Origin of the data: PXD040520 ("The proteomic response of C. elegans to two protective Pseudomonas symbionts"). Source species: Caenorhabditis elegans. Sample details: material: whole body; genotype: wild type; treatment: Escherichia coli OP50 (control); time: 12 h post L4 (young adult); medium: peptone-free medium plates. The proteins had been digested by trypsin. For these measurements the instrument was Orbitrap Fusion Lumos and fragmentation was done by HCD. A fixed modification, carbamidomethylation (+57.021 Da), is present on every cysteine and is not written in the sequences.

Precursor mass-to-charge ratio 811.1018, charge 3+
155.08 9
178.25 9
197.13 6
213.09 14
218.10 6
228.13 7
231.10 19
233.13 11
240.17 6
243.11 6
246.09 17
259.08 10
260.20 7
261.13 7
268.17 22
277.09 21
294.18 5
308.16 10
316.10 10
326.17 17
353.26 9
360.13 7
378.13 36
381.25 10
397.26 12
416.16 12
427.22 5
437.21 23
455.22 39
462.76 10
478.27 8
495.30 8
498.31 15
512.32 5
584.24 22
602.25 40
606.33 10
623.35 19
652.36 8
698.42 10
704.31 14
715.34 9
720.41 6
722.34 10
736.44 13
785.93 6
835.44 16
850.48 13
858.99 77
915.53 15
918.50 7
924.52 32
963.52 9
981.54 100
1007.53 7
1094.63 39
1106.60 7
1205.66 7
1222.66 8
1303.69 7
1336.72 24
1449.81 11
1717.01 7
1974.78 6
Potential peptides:
* [Gln->pyro-Glu]-QITEM[Oxidation]LPGILNQLGPESLTHLK (confidence 99%)
Elemental formula: C108H179N27O34S
Monoisotopic mass: 2430.2828 Da
Matched intensity: 77%
Bonds covered: 13 of 21
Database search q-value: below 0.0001
Source protein: Transcription factor BTF3 homolog (icd-1, Q18885)
Position in protein: 100-121
Precursor neutral mass: 2430.284 Da
Residues whose order the peaks leave open: Q1-T3, P7-I9, N11-Q12, P15-E16, S17-L18, L21-K22
Annotation: 155.08 -> internal PG; 197.13 -> a2; 213.09 -> internal TE-18; 228.13 -> internal LN; 231.10 -> internal TE; 233.13 -> internal M[Oxidation]L-28; 243.11 -> internal NQ; 259.08 -> internal EM[Oxidation]-18; 260.20 -> y2; 261.13 -> internal M[Oxidation]L; 268.17 -> internal LPG; 277.09 -> internal EM[Oxidation]; 308.16 -> b3-18; 326.17 -> b3; 360.13 -> internal TEM[Oxidation]-18; 378.13 -> internal TEM[Oxidation]; 381.25 -> internal LPGI; 397.26 -> y3; 427.22 -> a4; 437.21 -> b4-18; 455.22 -> b4; 462.76 -> y8^2; 495.30 -> internal PGILN; 498.31 -> y4; 584.24 -> b5-18; 602.25 -> b5; 623.35 -> internal PGILNQ; 698.42 -> y6; 715.34 -> b6; 850.48 -> y16-17^2; 858.99 -> y16^2; 915.53 -> y17^2; 918.50 -> b9-64; 924.52 -> y8; 981.54 -> y9; 1094.63 -> y10; 1205.66 -> y11-17; 1336.72 -> y12; 1449.81 -> y13